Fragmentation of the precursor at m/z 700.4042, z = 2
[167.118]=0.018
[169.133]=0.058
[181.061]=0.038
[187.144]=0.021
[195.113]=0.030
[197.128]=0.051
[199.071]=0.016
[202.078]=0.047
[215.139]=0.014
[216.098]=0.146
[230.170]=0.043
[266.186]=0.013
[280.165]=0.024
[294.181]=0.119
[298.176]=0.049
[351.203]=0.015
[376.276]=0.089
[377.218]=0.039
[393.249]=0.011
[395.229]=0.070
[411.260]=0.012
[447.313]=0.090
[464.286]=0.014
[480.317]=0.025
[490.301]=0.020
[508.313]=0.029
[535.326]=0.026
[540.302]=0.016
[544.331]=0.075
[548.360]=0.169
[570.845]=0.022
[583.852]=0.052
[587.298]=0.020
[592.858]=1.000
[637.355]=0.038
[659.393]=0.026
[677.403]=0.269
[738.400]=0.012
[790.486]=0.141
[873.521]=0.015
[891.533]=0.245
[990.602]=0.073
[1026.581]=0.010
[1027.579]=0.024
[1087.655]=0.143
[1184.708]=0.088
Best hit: SQPPVTIETAK[TMT6plex]
Posterior probability: 99%
Modifications: a TMT 6/10/11-plex tag on K11; Elemental formula: C59[13C]4H107N14[15N]O20; Theoretical neutral mass: 1398.7921 Da; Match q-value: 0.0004; Source protein: C-type cytochrome (EU348_13255, A0A411DP69); Location: 169-179; Neutral mass: 1398.794 Da; Residues the ladder does not order: S1-Q2
What each peak is:
[167.118]=0.018 <internal PP-CO>
[169.133]=0.058 <internal PV-CO>
[181.061]=0.038 <?>
[187.144]=0.021 <internal TI-CO>
[195.113]=0.030 <internal PP>
[197.128]=0.051 <internal PV>
[199.071]=0.016 <b(2)-NH3>
[202.078]=0.047 <?>
[215.139]=0.014 <internal TI>
[216.098]=0.146 <b(2)>
[230.170]=0.043 <cleaved tag>
[266.186]=0.013 <?>
[280.165]=0.024 <internal PVT-H2O>
[294.181]=0.119 <internal PPV>
[298.176]=0.049 <internal PVT>
[351.203]=0.015 <?>
[376.276]=0.089 <y(1)>
[377.218]=0.039 <?>
[393.249]=0.011 <?>
[395.229]=0.070 <internal PPVT>
[411.260]=0.012 <internal PVTI>
[447.313]=0.090 <y(2)>
[464.286]=0.014 <?>
[480.317]=0.025 <?>
[490.301]=0.020 <?>
[508.313]=0.029 <internal PPVTI>
[535.326]=0.026 <y(8)-H2O²⁺>
[540.302]=0.016 <internal PVTIE>
[544.331]=0.075 <y(8)²⁺>
[548.360]=0.169 <y(3)>
[570.845]=0.022 <?>
[583.852]=0.052 <y(9)-H2O²⁺>
[587.298]=0.020 <?>
[592.858]=1.000 <y(9)²⁺>
[637.355]=0.038 <internal PPVTIE>
[659.393]=0.026 <y(4)-H2O>
[677.403]=0.269 <y(4)>
[738.400]=0.012 <?>
[790.486]=0.141 <y(5)>
[873.521]=0.015 <y(6)-H2O>
[891.533]=0.245 <y(6)>
[990.602]=0.073 <y(7)>
[1026.581]=0.010 <?>
[1027.579]=0.024 <?>
[1087.655]=0.143 <y(8)>
[1184.708]=0.088 <y(9)>

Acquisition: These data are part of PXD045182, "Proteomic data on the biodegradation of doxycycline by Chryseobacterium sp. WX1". The sample originates from Chryseobacterium sp. P567. Conditions of this sample: strain: WX1; material: cells; time: 24 h; medium: doxycycline degradation medium. Digested with trypsin. Data were collected with HCD fragmentation on Orbitrap Exploris 480.